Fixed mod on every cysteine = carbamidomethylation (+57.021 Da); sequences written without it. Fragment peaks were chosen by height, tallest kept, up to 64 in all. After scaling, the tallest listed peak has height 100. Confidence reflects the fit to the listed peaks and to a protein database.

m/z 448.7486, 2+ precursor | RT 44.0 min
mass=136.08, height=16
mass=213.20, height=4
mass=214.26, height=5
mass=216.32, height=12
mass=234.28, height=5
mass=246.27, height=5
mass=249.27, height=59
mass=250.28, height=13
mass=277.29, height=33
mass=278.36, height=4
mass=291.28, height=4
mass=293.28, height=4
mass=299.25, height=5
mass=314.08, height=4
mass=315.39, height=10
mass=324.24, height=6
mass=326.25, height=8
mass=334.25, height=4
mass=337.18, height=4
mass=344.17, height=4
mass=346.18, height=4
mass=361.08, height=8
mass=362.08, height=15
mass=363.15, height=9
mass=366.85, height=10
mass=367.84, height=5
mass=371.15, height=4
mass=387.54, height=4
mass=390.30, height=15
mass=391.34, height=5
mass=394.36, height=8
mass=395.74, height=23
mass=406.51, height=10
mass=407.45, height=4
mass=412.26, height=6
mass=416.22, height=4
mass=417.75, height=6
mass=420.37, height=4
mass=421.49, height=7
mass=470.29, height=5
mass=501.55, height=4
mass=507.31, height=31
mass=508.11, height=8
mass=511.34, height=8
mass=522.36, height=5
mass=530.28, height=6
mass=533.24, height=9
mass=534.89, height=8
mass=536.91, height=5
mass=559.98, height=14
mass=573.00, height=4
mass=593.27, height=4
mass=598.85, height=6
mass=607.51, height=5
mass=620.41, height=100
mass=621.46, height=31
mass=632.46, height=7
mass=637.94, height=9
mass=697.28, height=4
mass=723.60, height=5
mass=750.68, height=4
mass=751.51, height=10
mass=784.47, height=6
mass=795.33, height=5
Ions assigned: 234.28 -> y2+; 394.36 -> y3+; 507.31 -> y4+; 620.41 -> y5+; 277.29 -> b2+; 390.30 -> b3+; 249.27 -> a2+; 136.08 -> imm Y; 391.34 -> b3+ M+1; 621.46 -> y5+ M+1
Best candidate: LYLLCSK 95%
Mods: only the fixed ones | Theoretical neutral mass: 895.4837 Da | Mass error: -1.2 ppm | Explained intensity: 46% | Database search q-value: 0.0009 | Taxon: Sus scrofa | Precursor neutral mass: 895.483 Da

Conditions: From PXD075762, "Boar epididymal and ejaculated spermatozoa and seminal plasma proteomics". Derived from Sus scrofa domesticus. Experimental condition: strain: Pietrain; material: epididymal spermatozoa; health: mature fertile; fraction: gel band 16; extract: SDS extraction, SDS-PAGE in-gel tryptic digest. The protein sample was treated with trypsin for digestion. The measurements used LTQ Orbitrap Velos as the mass spectrometer and CID for fragmentation. MS2 resolution: low (0.5 m/z tolerance).